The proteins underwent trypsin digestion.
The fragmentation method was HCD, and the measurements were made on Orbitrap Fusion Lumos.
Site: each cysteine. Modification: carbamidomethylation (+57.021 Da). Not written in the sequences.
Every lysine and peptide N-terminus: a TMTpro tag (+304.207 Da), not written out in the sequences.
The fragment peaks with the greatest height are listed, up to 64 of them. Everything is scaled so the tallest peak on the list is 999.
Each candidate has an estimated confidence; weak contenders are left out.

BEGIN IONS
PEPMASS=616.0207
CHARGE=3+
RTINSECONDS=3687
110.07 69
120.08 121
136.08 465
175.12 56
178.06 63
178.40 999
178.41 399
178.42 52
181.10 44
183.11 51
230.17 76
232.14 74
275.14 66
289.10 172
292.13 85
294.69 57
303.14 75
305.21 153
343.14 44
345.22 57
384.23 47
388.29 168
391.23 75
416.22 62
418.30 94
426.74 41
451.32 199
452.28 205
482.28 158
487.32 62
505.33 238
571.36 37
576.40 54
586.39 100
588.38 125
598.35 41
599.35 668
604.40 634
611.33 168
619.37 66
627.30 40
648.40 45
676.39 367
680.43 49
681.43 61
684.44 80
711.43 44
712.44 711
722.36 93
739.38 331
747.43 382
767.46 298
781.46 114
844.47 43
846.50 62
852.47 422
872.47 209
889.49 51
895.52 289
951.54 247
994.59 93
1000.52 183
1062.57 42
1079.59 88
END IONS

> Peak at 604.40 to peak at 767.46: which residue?
The gap equals 163.06 and corresponds to tyrosine (Y), which has a residue mass of 163.06.

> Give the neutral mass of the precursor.
Using (m/z − 1.00728) × 3, the mass is 1845.040 Da.

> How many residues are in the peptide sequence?
Residue count: 13.

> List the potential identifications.
ISVYQVLQEHLGR
Chance of being right: 0.99

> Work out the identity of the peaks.
175.12 is y1 +R, 232.14 is y2 +G, 345.22 is y3 +L, 482.28 is y4 +H, 611.33 is y5 +E, 739.38 is y6 +Q, 852.47 is y7 +L, 426.74 is y7^2, 951.54 is y8 +V, 1079.59 is y9 +Q, 418.30 is b1 +I, 505.33 is b2 +S, 604.40 is b3 +V, 767.46 is b4 +Y, 895.52 is b5 +Q, 994.59 is b6 +V, 722.36 is y6-17, 1062.57 is y9-17, 487.32 is b2-18, 586.39 is b3-18, 576.40 is a3, 110.07 is Imm-H, 136.08 is Imm-Y, 305.21 is tag ion

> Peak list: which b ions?
b1, b2, b3, b4, b5 and b6.

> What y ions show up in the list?
y1, y2, y3, y4, y5, y6, y7, y8 and y9.

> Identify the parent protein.
Bone morphogenetic protein 7 (BMP7, P18075), residues 192 to 204.

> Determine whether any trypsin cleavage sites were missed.
There are none.